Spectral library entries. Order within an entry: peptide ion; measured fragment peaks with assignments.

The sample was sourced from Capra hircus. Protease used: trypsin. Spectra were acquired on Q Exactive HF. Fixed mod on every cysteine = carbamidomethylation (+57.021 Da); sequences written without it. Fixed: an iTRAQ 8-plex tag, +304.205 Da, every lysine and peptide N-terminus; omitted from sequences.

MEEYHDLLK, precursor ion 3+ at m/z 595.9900
102.055=0.12 (E immonium); 110.071=1.00 (H immonium); 130.065=0.09; 136.076=0.24 (Y immonium); 141.093=0.12
145.101=0.13; 147.110=0.18; 149.117=0.07; 153.108=0.08; 159.091=0.08
159.105=0.18; 163.111=0.12; 175.120=0.11; 197.165=0.30; 201.183=0.37
203.184=0.23; 205.190=0.23; 219.193=0.30; 221.193=0.20; 223.201=0.15
225.161=0.11; 253.095=0.17; 294.182=0.16; 301.128=0.07; 305.209=0.18 (intact tag)
308.699=0.22; 323.220=0.32; 344.218=0.09; 364.246=0.11; 436.248=0.10 (b1)
451.313=0.28 (y1); 463.282=0.09; 491.277=0.07; 555.249=0.20 (b6++); 562.325=0.09
564.397=0.11 (y2); 565.292=0.13 (b2); 694.331=0.33 (b3); 829.407=0.08; 857.401=0.23 (b4)
Estimated confidence: high, 99%